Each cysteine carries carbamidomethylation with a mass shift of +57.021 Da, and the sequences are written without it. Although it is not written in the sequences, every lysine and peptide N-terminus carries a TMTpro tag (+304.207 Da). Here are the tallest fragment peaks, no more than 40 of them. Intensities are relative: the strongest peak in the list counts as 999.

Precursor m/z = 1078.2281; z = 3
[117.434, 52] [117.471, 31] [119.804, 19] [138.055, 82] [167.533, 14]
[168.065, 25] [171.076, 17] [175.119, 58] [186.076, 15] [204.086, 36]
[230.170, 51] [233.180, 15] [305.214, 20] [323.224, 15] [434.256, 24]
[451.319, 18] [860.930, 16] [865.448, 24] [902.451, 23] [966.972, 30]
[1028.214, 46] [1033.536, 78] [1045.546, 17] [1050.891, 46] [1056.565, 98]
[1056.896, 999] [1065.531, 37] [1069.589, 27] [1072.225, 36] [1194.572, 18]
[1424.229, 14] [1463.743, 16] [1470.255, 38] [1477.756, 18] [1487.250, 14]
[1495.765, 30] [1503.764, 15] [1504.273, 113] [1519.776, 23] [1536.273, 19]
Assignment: EKLQEEM[+15.9949]LQREEAENTLQSFR (confidence 90%)
Calculated mass: 3231.6691 Da | Error: -2.0 ppm | Share of listed intensity explained: 54% | Protein's organism: Homo sapiens | Precursor neutral mass: 3231.662 Da | Order not fixed by the main ion series: K2-M7, L8-E11, A13-E14, N15-F20
Annotated peaks: 175.12 is y1 | 305.21 is whole tag | 434.26 is b1 | 860.93 is y14^2 | 865.45 is y7 | 1056.90 is prec-64^3 | 1065.53 is y9 | 1072.23 is prec-18^3 | 1194.57 is y10

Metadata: Source species: Homo sapiens. The proteins had been digested by trypsin. MS instrument: Orbitrap Exploris 480 | fragmentation: HCD.